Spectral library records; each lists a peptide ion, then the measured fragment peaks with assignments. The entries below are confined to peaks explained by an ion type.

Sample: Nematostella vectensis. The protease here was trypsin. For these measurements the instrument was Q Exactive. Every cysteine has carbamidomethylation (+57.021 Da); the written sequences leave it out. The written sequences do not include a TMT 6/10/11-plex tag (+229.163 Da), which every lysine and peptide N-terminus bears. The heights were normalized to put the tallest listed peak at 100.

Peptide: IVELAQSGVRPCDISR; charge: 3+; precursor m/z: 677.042
101.07	21	imm(Q)
102.05	4	imm(E)
112.09	17	imm(R-NH3)
133.04	3	imm(C(cam))
157.11	3	y1-H2O
157.13	4	LA-CO internal
158.09	16	y1-NH3
175.12	74	y1
185.13	5	LA internal
200.10	6	AQ internal
229.12	10	VE internal
230.17	100	tag ion
245.12	12	y2-NH3
258.09	3	PC internal
262.15	9	y2
315.26	23	a1
342.20	4	VEL internal
343.25	32	b1
357.22	6	y3-H2O
373.12	7	PCD internal
374.17	8	y6^2
375.23	91	y3
413.24	3	VELA internal
442.32	18	b2
490.26	3	y4
543.37	4	a3
571.36	43	b3
656.45	3	a4
684.45	36	b4
729.33	3	y6-H2O
747.34	38	y6
755.48	23	b5
883.54	7	b6
886.42	13	y7-NH3
970.57	3	b7
1027.59	3	b8
1042.50	8	y9-NH3
1129.54	14	y10-NH3
1146.57	4	y10
1254.77	3	a10
1282.76	8	b10
1328.63	4	y12-NH3
1345.66	4	y12
1458.74	12	y13
1587.78	5	y14
1654.87	68	b13
1686.85	31	y15
1767.94	5	b14
Match confidence: near certain

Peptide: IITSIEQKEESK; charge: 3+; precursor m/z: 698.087
101.07	2	imm(Q)
102.05	3	imm(E)
230.17	100	tag ion
315.26	22	a1
343.25	34	b1
376.27	19	y1
428.34	3	a2
456.34	17	b2
463.31	14	y2
557.38	8	b3
592.35	10	y3
626.41	3	b4-H2O
644.42	8	b4
721.39	11	y4
757.50	4	b5
809.95	2	y10-H2O^2
858.99	4	b11^2
886.54	8	b6
1014.60	3	b7
1078.65	8	y5
1188.69	5	y6-H2O
1206.71	18	y6
1335.75	10	y7
1343.86	2	a8
1371.86	7	b8
1448.83	5	y8
1472.90	2	a9
1500.90	6	b9
1535.86	11	y9
1629.94	8	b10
1636.91	20	y10
1731.97	2	y11-H2O
1749.99	34	y11
Match confidence: near certain